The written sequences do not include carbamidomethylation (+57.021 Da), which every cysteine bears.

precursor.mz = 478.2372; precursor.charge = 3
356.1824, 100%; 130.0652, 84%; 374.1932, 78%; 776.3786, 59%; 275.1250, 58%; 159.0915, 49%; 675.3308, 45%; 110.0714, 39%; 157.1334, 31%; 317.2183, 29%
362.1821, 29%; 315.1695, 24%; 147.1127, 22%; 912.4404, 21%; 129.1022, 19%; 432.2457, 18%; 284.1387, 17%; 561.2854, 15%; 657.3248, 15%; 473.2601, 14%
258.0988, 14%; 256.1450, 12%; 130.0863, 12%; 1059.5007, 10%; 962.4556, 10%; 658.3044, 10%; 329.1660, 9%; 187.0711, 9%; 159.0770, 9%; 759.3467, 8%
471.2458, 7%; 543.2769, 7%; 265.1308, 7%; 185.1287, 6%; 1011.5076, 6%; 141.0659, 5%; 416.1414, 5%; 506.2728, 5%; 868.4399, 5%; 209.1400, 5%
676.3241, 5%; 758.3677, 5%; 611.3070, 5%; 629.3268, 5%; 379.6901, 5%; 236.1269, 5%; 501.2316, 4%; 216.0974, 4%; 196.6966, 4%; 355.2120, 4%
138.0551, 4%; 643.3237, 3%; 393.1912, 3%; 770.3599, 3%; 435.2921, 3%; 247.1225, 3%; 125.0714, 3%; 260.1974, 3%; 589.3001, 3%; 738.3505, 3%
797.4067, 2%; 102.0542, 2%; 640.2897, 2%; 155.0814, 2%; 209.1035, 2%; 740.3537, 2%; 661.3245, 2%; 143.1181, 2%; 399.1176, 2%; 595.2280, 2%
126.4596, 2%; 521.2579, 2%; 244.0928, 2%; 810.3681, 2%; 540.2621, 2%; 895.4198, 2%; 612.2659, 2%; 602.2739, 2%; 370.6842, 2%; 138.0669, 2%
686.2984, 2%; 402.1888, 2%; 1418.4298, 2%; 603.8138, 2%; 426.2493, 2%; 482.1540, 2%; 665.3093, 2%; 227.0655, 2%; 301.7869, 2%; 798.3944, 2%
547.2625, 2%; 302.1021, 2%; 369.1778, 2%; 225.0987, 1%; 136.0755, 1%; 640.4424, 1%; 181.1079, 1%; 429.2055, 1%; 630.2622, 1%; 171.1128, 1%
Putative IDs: {"HHVPWTNEDGLK": 0.99}
Modified residues: none
Share of listed intensity explained: 65%
Cleavages seen: 10 of 11
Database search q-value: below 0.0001
From protein: Uncharacterized protein (SMACR_01474, A0A8S8ZUC3)
Position in protein: 67-78
Measured neutral mass: 1431.690 Da
Ions assigned:
356.1824 → b3-H2O
374.1932 → b3
776.3786 → y7
275.1250 → b2
159.0915 → W immonium
675.3308 → y6
110.0714 → H immonium
317.2183 → y3
147.1127 → y1
129.1022 → y1-H2O
432.2457 → y4
284.1387 → internal PW
561.2854 → y5
657.3248 → b5
256.1450 → internal PW-CO
130.0863 → y1-NH3
1059.5007 → y9
962.4556 → y8
658.3044 → y6-NH3
329.1660 → b5++
759.3467 → y7-NH3
471.2458 → b4
543.2769 → y5-H2O
416.1414 → internal NEDG
758.3677 → b6
629.3268 → a5
379.6901 → b6++
236.1269 → b4++
501.2316 → b8++
216.0974 → internal TN
260.1974 → y2
102.0542 → E immonium
143.1181 → internal GL-CO
521.2579 → y9-H2O++
244.0928 → internal NE
370.6842 → b6-H2O++
138.0669 → b2++
171.1128 → internal GL

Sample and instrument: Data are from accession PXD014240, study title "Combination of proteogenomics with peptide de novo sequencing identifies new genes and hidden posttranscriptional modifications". organism=Sordaria macrospora. Recorded for this sample: strain: R19027 (wild type); genotype: wild type; genome: PRJNA391581; material: mycelium; time: 7 days; medium: BMM liquid medium; method: trypsin digestion, pH 8. Protease used: trypsin.